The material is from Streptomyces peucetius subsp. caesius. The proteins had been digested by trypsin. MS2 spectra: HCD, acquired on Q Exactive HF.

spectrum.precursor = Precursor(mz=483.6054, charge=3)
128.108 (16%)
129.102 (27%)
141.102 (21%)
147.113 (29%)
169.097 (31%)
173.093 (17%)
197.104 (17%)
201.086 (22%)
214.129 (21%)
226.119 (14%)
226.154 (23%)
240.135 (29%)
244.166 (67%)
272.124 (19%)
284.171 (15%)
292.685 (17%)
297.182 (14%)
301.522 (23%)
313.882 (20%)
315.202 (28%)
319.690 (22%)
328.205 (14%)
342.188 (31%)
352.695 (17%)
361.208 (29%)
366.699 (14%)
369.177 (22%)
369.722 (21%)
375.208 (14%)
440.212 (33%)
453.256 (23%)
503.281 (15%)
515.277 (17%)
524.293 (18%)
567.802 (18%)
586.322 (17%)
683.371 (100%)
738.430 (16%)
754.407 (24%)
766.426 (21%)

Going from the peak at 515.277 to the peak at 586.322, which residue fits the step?
Spacing 71.045 -> alanine (A), residue mass 71.037.

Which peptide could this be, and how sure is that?
GRKPQQAPAAEAPK
P(correct): 0.99
Runners-up: n/a

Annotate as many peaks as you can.
147.113,y1 +K
244.166,y2 +P
315.202,y3 +A
515.277,y5 +AE
586.322,y6 +A
683.371,y7 +P
342.188,y7^2
754.407,y8 +A
214.129,b2 +GR
284.171,b5^2 +KPQ
766.426,b7 +QA
503.281,b10^2 +PAA
567.802,b11^2 +E
129.102,y1-18
226.154,y2-18
197.104,b2-17
375.208,b7-17^2
738.430,a7
141.102,internal AP-28
169.097,internal AP
173.093,internal AE-28
201.086,internal AE
226.119,internal PQ
240.135,internal APA
272.124,internal AAE
369.177,internal PAAE
440.212,internal PAAEA

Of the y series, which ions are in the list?
y1, y2, y3, y5, y6, y7 and y8.

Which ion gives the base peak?
Identity of m/z 683.371: y7 - the last 7 residues (PAAEAPK), charge 1+.